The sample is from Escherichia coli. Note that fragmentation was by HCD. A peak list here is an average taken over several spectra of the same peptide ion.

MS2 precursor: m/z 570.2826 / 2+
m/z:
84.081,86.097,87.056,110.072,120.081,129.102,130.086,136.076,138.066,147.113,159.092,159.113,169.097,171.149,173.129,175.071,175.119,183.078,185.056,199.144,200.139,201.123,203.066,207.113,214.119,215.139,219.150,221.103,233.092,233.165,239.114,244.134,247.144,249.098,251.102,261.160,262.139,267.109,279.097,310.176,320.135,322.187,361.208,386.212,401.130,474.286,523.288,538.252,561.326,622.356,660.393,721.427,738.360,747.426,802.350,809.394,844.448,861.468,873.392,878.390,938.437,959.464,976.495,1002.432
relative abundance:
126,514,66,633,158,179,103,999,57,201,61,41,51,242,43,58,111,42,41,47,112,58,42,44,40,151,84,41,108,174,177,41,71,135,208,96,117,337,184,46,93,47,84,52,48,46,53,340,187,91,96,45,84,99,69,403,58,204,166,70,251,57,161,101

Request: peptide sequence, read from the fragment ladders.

A neutral mass of 1138.551 Da follows from the precursor at m/z 570.2826 with charge 2+.

Beginning at water plus a proton (19.018), read the y ions from the C-terminus:
y1 147.113: +128.095 = K
y2 262.139: +115.026 = D
y3 361.208: +99.069 = V
y4 474.286: +113.078 = L/I
y5 561.326: +87.040 = S
y6 660.393: +99.067 = V
y7 747.426: +87.033 = S
y8 861.468: +114.042 = N
y9 976.495: +115.027 = D
Going from the last y ion to the whole peptide (MH+): 163.06 = Y

Peptide match YDNSVSLVDK; calc. mass 1138.551 Da. Note that the steps do not separate L from I.

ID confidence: 99%
Assignments: 136.076 (imm(Y)), 86.097 (imm(L/I)), 251.102 (a2), 861.468 (y8), 147.113 (y1), 561.326 (y5), 279.097 (b2), 129.102 (y1-H2O), 976.495 (y9), 84.081 (imm(K-NH3)), 262.139 (y2), 130.086 (y1-NH3), 747.426 (y7), 660.393 (y6), 361.208 (y3), 87.056 (imm(N)), 844.448 (y8-NH3), 959.464 (y9-NH3), 322.187 (y6-NH3^2), 474.286 (y4), 244.134 (y2-H2O)